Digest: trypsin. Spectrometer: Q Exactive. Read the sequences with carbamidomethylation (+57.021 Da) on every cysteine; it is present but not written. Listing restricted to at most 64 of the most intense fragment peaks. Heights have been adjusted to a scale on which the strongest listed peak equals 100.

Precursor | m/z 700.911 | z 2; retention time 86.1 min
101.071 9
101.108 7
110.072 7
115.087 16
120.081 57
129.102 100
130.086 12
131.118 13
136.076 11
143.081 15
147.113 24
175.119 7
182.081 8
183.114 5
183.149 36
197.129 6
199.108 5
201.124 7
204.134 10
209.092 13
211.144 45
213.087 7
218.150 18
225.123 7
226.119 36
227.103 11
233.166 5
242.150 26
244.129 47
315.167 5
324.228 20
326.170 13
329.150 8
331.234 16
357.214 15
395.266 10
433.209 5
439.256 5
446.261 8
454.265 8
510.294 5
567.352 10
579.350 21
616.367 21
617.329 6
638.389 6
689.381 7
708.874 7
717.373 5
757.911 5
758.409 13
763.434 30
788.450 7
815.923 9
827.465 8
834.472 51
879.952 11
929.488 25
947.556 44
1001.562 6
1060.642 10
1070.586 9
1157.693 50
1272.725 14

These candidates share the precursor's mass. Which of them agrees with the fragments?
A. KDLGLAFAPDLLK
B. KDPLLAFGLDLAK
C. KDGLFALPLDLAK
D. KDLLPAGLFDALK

Answer: B
The counts of b and y ions that match are 6 for A, 17 for B, 9 for C and 13 for D.

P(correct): 99%
Labelled peaks:
101.11	a1+
120.08	immonium F
129.10	y1-H2O+
130.09	y1-NH3+
147.11	y1+
183.15	int. PL-CO
201.12	y2-NH3+
211.14	int. PL
213.09	int. DP
218.15	y2+
226.12	b2-H2O+
227.10	b2-NH3+
244.13	b2+
324.23	int. PLL
326.17	int. DPL
331.23	y3+
395.27	int. PLLA
433.21	int. FGLD
439.26	int. DPLL
446.26	y4+
454.27	b4+
567.35	b5+
579.35	y11++
616.37	y6+
638.39	b6+
763.43	y7+
834.47	y8+
947.56	y9+
1060.64	y10+
1070.59	b10+
1157.69	y11+
1272.73	y12+